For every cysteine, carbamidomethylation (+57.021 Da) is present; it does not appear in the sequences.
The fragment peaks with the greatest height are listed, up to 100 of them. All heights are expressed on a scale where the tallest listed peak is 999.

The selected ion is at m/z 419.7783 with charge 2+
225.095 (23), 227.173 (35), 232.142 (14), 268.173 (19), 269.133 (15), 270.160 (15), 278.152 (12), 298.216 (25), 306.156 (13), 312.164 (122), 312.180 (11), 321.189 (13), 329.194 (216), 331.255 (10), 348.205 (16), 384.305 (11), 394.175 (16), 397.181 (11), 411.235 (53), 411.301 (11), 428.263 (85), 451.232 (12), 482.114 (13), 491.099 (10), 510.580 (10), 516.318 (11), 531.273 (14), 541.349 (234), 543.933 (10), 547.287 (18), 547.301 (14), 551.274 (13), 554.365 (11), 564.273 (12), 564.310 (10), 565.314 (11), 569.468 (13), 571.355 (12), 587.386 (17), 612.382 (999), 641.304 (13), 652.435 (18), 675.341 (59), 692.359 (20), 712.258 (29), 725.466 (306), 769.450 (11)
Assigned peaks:
232.14 y2 +GR
329.19 y3 +P
428.26 y4 +V
541.35 y5 +I
612.38 y6 +A
725.47 y7 +L
227.17 b2 +IL
298.22 b3 +A
411.30 b4 +I
312.16 y3-NH3
411.24 y4-NH3
Best hit: ILAIVPGR - secure
Mods: none; Chemical formula: C39H71N11O9; Precursor error: -1.9 ppm; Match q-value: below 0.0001; Protein: Transaldolase (tal1, O42700); Precursor neutral mass: 837.542 Da

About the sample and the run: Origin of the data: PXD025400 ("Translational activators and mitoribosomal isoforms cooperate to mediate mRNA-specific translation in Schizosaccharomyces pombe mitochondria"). The sample analysed here came from Schizosaccharomyces pombe 927. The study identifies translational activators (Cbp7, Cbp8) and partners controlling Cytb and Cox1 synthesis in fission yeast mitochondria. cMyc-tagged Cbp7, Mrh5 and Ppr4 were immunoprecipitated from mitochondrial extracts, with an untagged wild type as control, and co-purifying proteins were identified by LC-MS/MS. Conditions of this sample: material: mitochondria; extract: anti-cMyc immunoprecipitate. The peptides result from digestion with trypsin. Acquisition was done on timsTOF Pro.